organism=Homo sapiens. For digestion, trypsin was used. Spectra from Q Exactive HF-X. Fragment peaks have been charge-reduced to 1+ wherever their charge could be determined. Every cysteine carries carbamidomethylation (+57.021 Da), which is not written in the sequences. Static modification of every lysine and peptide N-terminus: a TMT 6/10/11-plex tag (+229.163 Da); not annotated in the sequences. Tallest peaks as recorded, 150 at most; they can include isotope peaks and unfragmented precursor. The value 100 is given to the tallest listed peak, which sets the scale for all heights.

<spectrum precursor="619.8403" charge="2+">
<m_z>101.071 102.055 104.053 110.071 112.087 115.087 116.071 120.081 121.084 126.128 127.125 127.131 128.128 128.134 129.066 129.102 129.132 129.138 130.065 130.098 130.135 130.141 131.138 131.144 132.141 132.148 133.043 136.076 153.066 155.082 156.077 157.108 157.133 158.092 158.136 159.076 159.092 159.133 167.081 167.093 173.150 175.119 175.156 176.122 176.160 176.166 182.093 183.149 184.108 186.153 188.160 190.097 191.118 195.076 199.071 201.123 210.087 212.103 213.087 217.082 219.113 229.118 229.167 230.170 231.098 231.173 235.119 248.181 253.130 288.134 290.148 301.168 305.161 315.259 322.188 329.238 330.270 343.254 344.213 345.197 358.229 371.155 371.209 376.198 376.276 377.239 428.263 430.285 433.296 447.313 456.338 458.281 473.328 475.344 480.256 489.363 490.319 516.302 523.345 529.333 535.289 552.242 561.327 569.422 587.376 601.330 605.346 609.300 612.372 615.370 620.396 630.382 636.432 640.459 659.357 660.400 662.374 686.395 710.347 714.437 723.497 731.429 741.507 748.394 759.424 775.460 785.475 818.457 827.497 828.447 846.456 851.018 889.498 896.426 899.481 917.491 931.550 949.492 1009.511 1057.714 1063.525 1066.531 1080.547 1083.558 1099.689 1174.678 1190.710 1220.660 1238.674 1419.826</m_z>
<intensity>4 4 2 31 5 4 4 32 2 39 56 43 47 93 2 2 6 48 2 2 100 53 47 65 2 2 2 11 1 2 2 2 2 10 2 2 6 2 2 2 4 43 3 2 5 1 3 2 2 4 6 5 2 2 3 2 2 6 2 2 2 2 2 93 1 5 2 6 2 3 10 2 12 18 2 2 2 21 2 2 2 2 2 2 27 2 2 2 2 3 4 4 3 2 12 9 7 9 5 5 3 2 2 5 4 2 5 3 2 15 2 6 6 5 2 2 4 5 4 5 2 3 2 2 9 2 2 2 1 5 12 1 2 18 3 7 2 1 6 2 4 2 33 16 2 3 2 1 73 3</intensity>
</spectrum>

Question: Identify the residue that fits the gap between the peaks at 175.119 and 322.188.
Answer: Observed 147.069, residue mass 147.068, matched to phenylalanine (F).

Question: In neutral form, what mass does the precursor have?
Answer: Take the m/z, subtract 1.00728, multiply what remains by 2, and you get 1237.666 Da.

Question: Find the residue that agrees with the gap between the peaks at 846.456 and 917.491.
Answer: Between the peaks lies a gap of 71.035, matching alanine (A), for which the residue mass is 71.037.

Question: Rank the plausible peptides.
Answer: IWTESAFR
Confidence: secure
Close rivals: n/a

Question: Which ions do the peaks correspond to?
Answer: y1 at 175.12, y2 at 322.19, y4 at 480.26, y5 at 609.30, y6 at 710.35, y7 at 896.43, b1 at 343.25, b2 at 529.33, b3 at 630.38, b4 at 759.42, b5 at 846.46, b6 at 917.49, y1-H2O at 157.11, y1-NH3 at 158.09, y2-NH3 at 305.16, y3-NH3 at 376.20, b3-H2O at 612.37, b5-H2O at 828.45, b6-H2O at 899.48, a1 at 315.26, a4 at 731.43, a5 at 818.46, a6 at 889.50, prec at 1238.67, imm E at 102.06, imm R-NH3 at 112.09, imm F at 120.08, imm W at 159.09, cleaved tag at 230.17, reporter at 126.13, reporter at 127.13, reporter at 127.13, reporter at 128.13, reporter at 128.13, reporter at 129.13, reporter at 129.14, reporter at 130.14, reporter at 130.14, reporter at 131.14, reporter at 131.14, imm F 13C at 121.08, reporter 13C at 132.14, reporter 13C at 132.15, y1 13C at 176.12, cleaved tag 13C at 231.17

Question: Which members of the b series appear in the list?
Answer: b1, b2, b3, b4, b5 and b6.

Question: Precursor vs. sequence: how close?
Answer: The theoretical value, m/z 619.8402, yields a relative error of +0.2 ppm.

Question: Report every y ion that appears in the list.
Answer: y1, y2, y4, y5, y6 and y7.

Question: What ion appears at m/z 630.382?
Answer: m/z 630.382 represents b3, namely the first 3 residues (IWT), charge 1+.